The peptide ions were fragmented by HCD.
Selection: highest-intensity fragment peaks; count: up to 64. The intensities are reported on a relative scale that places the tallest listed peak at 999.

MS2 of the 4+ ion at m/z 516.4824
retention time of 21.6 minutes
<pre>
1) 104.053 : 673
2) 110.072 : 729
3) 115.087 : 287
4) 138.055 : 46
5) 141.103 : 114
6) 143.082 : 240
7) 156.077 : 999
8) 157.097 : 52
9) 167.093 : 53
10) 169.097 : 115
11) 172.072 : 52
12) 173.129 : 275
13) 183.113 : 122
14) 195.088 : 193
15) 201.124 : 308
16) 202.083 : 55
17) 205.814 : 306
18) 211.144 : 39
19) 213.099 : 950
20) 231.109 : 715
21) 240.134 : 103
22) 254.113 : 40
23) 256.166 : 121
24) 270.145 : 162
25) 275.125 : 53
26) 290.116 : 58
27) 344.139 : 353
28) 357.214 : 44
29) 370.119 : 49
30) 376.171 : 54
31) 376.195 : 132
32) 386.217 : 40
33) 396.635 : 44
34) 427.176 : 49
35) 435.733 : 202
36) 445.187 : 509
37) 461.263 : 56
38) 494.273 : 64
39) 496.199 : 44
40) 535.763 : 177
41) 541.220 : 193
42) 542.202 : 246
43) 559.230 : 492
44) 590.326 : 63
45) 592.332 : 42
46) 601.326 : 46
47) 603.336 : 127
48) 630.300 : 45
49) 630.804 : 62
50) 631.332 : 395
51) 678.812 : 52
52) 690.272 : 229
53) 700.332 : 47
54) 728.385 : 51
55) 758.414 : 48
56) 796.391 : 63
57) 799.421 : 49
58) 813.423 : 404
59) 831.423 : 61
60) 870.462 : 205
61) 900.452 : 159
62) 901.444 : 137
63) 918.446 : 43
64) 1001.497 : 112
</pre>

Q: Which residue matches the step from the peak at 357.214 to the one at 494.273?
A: Subtraction gives 137.059, which matches the residue mass of histidine (H) (137.059).

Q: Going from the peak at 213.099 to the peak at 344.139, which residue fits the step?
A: Gap of 131.040 observed, consistent with residue mass 131.040 for methionine (M).

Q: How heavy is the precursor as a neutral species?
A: 2061.900 Da, calculated as (m/z − 1.00728) × 4.

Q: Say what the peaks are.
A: 156.077 = y1 +H; 213.099 = y2 +G; 344.139 = y3 +M; 445.187 = y4 +T; 559.230 = y5 +N; 690.272 = y6 +M; 143.082 = b2 +AA; 256.166 = b3 +L; 357.214 = b4 +T; 494.273 = b5 +H; 631.332 = b6 +H; 728.385 = b7 +P; 799.421 = b8 +A; 870.462 = b9 +A; 435.733 = b9^2+; 1001.497 = b10 +M; 630.300 = b13^2+ +SNG; 195.088 = y2-H2O; 427.176 = y4-H2O; 541.220 = y5-H2O; 542.202 = y5-NH3; 535.763 = b11-H2O^2+; 678.812 = b14-NH3^2+; 115.087 = a2; 603.336 = a6; 141.103 = PA-CO internal; 169.097 = PA internal; 172.072 = NG internal; 202.083 = SN internal; 240.134 = PAA internal; 275.125 = HH internal; 290.116 = AMS internal; 376.171 = THH internal; 104.053 = M immonium; 110.072 = H immonium; 630.804 = b13^2+ isotope

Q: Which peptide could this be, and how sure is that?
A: AALTHHPAAMSNGNMNTMGH, probability 0.99

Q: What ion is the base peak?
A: m/z 156.077 is due to y1, that is, the last residue (H), charge 1+.

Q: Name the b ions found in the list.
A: b2, b3, b4, b5, b6, b7, b8, b9, b10 and b13.